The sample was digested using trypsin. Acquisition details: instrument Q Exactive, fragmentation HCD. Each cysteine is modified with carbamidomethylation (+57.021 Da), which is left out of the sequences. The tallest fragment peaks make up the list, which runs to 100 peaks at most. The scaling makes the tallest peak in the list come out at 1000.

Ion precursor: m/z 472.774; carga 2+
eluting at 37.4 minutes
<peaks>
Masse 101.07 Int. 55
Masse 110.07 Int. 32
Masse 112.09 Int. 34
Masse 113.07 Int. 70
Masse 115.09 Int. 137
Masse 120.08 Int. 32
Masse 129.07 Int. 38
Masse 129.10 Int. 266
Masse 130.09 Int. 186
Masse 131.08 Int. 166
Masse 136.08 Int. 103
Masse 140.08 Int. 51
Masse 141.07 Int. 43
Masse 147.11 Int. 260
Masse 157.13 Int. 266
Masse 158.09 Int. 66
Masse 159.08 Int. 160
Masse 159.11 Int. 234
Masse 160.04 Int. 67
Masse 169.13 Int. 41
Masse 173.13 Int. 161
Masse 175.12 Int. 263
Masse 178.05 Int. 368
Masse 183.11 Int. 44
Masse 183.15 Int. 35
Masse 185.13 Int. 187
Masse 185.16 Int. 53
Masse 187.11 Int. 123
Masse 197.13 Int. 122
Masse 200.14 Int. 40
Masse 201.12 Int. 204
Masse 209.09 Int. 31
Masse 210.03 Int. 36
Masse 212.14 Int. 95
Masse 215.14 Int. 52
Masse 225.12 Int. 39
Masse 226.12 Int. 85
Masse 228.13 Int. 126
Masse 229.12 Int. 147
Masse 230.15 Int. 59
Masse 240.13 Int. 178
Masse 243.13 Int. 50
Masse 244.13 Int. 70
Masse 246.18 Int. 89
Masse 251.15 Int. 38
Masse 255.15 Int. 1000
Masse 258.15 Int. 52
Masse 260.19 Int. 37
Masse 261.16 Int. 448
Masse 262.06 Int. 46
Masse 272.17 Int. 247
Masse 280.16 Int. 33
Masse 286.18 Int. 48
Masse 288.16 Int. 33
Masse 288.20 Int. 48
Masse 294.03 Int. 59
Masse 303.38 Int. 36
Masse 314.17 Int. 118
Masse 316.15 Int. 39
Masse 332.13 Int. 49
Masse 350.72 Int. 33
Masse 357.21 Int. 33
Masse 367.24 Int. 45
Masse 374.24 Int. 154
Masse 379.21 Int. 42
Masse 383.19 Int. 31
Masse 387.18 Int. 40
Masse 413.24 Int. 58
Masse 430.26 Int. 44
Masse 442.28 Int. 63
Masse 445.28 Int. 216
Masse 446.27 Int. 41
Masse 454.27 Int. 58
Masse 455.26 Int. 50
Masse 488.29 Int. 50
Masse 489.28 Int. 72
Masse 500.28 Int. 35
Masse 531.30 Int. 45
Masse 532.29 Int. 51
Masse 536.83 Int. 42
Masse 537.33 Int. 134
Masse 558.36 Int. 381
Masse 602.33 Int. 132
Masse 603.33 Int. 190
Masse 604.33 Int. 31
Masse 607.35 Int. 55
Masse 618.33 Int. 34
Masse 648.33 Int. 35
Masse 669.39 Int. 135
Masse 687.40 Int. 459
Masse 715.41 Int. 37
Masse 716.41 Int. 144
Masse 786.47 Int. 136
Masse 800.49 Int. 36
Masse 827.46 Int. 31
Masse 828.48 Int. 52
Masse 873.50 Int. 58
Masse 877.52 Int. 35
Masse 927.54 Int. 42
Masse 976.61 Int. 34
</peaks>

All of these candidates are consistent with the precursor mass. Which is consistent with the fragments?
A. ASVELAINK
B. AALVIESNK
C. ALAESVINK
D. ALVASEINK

A

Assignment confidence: very high, 99%
Matched peaks:
mz,ion
147.11,y(1) +K
261.16,y(2) +N
374.24,y(3) +I
445.28,y(4) +A
558.36,y(5) +L
687.40,y(6) +E
786.47,y(7) +V
873.50,y(8) +S
159.08,b(2) +AS
258.15,b(3) +V
387.18,b(4) +E
500.28,b(5) +L
129.10,y(1)-H2O
130.09,y(1)-NH3
244.13,y(2)-NH3
357.21,y(3)-NH3
669.39,y(6)-H2O
141.07,b(2)-H2O
240.13,b(3)-H2O
131.08,a(2)
230.15,a(3)
314.17,int ELA
316.15,int SVE
413.24,int VELA